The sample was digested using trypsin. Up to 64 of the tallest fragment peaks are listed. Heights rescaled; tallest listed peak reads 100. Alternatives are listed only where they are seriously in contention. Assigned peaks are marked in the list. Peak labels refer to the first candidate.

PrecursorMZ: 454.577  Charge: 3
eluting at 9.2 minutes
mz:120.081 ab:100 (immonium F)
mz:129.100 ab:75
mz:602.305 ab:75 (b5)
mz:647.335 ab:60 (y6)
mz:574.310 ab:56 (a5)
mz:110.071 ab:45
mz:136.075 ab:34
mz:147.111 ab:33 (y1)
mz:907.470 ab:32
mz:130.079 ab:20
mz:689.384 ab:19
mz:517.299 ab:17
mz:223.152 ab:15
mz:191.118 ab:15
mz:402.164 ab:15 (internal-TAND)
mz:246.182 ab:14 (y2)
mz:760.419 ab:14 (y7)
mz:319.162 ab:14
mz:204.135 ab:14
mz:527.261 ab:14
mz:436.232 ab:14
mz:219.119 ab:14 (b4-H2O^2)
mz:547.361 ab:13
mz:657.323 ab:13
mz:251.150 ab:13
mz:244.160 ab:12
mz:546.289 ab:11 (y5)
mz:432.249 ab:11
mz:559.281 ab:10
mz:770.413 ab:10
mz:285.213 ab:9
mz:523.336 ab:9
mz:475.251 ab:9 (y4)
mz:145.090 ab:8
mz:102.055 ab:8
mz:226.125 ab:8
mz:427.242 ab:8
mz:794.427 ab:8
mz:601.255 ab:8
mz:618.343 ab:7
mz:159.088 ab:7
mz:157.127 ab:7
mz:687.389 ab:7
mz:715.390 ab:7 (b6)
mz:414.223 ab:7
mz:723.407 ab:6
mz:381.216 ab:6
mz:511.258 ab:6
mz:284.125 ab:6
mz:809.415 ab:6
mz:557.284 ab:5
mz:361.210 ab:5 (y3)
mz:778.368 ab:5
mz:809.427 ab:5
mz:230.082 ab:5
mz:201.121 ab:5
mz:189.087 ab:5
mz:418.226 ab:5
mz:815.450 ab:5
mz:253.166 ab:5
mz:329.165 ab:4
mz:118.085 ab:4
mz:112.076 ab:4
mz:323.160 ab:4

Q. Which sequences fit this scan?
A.
#1 RPSNFITANDVK [0.99]
Likely interfering peptide: HLFEYAK/2 at m/z 454.24, with 251.150 b2, 381.216 y3, 527.261 b4, 657.323 y5, 770.413 y6